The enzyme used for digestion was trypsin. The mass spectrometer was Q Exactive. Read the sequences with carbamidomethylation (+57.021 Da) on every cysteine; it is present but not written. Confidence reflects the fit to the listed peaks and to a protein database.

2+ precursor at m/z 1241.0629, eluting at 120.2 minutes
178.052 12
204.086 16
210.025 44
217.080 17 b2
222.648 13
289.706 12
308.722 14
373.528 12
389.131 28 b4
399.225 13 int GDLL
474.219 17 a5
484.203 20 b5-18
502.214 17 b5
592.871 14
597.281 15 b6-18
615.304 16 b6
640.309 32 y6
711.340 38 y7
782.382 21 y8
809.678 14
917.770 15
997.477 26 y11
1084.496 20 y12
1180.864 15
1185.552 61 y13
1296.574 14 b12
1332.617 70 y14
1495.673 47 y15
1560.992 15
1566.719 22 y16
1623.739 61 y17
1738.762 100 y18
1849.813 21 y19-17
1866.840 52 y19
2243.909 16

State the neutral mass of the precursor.
Subtract 1.00728 from the m/z and multiply the result by 2: 2480.111 Da.

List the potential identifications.
SEGDLLQN(deam)GAYFTSSGAAASGSYAR
Est. probability: 99%

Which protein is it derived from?
Probable pectate lyase 1 (At1g04680, Q940Q1), residues 375 to 399.

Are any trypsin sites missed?
No missed sites.